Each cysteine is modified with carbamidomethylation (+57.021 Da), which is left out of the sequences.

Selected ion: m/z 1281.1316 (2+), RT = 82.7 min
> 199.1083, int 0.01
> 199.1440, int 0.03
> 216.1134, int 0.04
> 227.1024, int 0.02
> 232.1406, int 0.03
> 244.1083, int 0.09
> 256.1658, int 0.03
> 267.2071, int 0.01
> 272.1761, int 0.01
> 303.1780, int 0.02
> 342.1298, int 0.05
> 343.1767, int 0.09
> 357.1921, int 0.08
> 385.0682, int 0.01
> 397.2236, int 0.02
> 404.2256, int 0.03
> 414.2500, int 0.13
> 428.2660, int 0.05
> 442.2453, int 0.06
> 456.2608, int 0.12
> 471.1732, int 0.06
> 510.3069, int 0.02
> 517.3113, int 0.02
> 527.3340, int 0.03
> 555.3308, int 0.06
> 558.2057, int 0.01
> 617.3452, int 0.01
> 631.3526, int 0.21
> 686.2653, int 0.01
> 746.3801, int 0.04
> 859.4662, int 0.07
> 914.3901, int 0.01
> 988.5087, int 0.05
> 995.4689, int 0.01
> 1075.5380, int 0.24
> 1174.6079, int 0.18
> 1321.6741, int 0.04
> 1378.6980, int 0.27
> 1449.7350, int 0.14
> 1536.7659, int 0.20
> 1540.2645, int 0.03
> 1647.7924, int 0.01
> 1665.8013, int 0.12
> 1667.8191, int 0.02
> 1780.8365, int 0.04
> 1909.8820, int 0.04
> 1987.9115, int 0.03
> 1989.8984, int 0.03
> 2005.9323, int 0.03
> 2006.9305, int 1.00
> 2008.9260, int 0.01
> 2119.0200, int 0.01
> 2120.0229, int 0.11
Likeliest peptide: VVGWLPEDESAGFVSELDNLTAGR (0.99)
Theoretical neutral mass: 2560.2445 Da
Cleavages seen: 21 of 23
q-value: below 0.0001
Protein: ATPase (FUT82_06440, A0A0B7GUZ4)
Location: 270-293
Measured neutral mass: 2560.249 Da
Residues the ladder does not order: G23-R24
Marked peaks: 199.1083 internal-PE-CO, 199.1440 b(2), 216.1134 internal-GW-CO, 227.1024 internal-PE, 232.1406 y(2), 244.1083 internal-GW, 256.1658 b(3), 303.1780 y(3), 342.1298 internal-PED, 343.1767 internal-VGW, 357.1921 internal-GWL, 397.2236 internal-WLP, 404.2256 y(4), 414.2500 a(4), 442.2453 b(4), 456.2608 internal-VGWL, 471.1732 internal-PEDE, 517.3113 y(5), 527.3340 a(5), 555.3308 b(5), 558.2057 internal-PEDES, 631.3526 y(6), 746.3801 y(7), 859.4662 y(8), 988.5087 y(9), 1075.5380 y(10), 1174.6079 y(11), 1321.6741 y(12), 1378.6980 y(13), 1449.7350 y(14), 1536.7659 y(15), 1647.7924 y(16)-H2O, 1665.8013 y(16), 1780.8365 y(17), 1909.8820 y(18), 1989.8984 y(19)-NH3, 2006.9305 y(19), 2120.0229 y(20)

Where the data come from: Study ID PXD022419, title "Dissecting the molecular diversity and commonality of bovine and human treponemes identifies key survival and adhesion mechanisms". Sample conditions: organism: Treponema phagedenis; material: cell pellet. Proteins were cut into peptides with trypsin. Instrument: Q Exactive.